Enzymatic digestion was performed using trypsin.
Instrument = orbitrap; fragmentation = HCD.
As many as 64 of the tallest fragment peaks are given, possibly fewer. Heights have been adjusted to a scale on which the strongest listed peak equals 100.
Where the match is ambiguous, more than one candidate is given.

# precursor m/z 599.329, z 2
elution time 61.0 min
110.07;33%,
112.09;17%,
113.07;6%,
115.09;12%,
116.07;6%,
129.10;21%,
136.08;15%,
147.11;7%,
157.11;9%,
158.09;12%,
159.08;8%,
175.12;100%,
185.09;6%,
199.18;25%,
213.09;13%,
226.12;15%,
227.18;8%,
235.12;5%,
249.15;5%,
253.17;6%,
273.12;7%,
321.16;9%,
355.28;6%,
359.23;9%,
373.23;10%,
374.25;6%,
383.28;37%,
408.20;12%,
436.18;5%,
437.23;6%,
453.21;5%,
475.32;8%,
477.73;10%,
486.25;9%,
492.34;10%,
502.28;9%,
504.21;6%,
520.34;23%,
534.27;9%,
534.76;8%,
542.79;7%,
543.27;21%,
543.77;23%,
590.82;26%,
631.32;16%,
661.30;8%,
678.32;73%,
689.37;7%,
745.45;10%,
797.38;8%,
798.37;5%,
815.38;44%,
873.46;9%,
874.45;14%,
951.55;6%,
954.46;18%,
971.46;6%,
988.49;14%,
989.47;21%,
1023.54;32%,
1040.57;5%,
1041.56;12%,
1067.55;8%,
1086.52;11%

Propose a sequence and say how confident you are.
IIRHPQYDR [firm, 99%]

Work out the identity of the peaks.
immonium H 110.07; immonium R-NH3 112.09; immonium Y 136.08; y1-H2O 157.11; y1-NH3 158.09; y1 175.12; a2 199.18; internal PQ 226.12; b2 227.18; internal HP 235.12; y2-NH3 273.12; a3 355.28; b6^2 373.23; b3 383.28; y6^2 408.20; y3-NH3 436.18; y3 453.21; y7-NH3^2 477.73; y7^2 486.25; a4 492.34; internal PQYD 504.21; b4 520.34; y8^2 542.79; precursor-NH3^2 590.82; y5-NH3 661.30; y5 678.32; b6 745.45; y6-H2O 797.38; y6 815.38; y7-NH3 954.46; b8 1023.54; y8-NH3 1067.55

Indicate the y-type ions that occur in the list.
y1, y3, y5, y6, y7 and y8.

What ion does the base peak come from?
The peak at m/z 175.12 is y1: the last residue (R), charge 1+.

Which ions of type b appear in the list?
b2, b3, b4, b6 and b8.

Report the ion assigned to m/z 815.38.
m/z: 815.38 | Ion: y6 | Description: the last 6 residues (HPQYDR), charge 1+